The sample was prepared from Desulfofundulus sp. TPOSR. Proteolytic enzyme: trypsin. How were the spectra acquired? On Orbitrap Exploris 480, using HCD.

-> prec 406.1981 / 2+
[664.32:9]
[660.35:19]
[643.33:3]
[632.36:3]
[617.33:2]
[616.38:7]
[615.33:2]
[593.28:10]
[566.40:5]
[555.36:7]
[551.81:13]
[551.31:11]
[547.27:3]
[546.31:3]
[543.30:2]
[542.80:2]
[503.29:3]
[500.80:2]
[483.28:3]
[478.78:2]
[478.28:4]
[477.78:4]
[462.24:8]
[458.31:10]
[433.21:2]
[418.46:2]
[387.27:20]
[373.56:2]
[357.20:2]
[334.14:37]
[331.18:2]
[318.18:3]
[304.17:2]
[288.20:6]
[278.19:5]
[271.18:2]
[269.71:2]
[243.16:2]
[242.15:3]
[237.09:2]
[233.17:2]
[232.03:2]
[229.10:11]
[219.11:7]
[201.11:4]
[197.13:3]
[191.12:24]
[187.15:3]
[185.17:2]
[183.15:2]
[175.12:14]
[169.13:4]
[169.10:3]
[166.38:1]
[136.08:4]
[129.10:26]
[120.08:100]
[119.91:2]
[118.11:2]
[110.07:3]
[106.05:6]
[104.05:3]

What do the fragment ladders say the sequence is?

For precursor m/z 406.1981 and charge 2+: neutral mass 810.382 Da.

In the y series, reading runs from the C-terminus and begins at water plus a proton (19.018):
y1 106.05: +87.03 = S
y2 237.09: +131.04 = M
y3 334.14: +97.05 = P
y4 462.24: +128.10 = K
y5 593.28: +131.04 = M
y6 664.32: +71.04 = A
Last y -> MH+ (whole peptide): 147.07 = F

Match = FAMKPMS, mass (calc.) = 810.377 Da.

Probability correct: 0.99
Peak labels:
y1 106.05
y2 237.09
y3 334.14
y4 462.24
y5 593.28
y6 664.32
b2 219.11
a2 191.12
int. PM-CO 201.11
int. PM 229.10
int. AMK 331.18
int. MKP 357.20
imm. M 104.05
imm. F 120.08